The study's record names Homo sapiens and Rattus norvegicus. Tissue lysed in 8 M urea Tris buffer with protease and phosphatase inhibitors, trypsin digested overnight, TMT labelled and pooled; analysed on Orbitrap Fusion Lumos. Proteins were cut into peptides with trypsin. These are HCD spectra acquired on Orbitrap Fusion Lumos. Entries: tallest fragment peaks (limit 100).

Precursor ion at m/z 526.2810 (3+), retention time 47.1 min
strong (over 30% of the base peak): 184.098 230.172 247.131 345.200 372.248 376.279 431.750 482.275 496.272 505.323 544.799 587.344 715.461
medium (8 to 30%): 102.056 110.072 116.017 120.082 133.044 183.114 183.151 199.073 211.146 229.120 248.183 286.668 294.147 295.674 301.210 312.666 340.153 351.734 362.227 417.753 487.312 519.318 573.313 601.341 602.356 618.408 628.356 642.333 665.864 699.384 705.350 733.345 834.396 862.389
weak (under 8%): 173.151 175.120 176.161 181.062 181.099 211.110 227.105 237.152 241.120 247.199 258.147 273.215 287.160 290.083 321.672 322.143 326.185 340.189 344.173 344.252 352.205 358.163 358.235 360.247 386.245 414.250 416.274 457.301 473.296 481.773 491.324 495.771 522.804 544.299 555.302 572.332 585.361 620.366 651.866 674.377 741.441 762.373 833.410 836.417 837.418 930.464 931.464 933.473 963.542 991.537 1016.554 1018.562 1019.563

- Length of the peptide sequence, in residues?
  The peptide is 8 residues long.

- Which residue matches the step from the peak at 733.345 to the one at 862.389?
  The peaks are 129.044 apart, matching glutamate (E) with residue mass 129.043.

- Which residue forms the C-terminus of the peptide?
  That is lysine (K).

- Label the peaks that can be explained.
  376.279 (y(1) +K[TMT6plex]), 505.323 (y(2) +E), 618.408 (y(3) +L), 715.461 (y(4) +P), 358.235 (y(4) 2+), 345.200 (b(1) +[TMT6plex]-D), 573.313 (b(2) +K[Succinyl]), 287.160 (b(2) 2+), 733.345 (b(3) +C[Carbamidomethyl]), 862.389 (b(4) +E), 487.312 (y(2)-H2O), 555.302 (b(2)-H2O), 705.350 (a(3)), 834.396 (a(4)), 340.189 (internal-EPL), 102.056 (E immonium), 133.044 (C(cam) immonium), 230.172 (whole tag)

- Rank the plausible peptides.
  [TMT6plex]-DK[Succinyl]C[Carbamidomethyl]EPLEK[TMT6plex] (prob. 90%)

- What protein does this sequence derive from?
  Alpha-1-acid glycoprotein 2 (ORM2, P19652, Homo sapiens), residues 181 to 188; it is shared, with other genes numbering 1.

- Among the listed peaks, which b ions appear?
  b1, b2, b3 and b4.

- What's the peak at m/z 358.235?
  mz=358.235; ion=y(4) 2+; description=the last 4 residues (PLEK), charge 2+

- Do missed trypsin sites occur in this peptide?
  None present.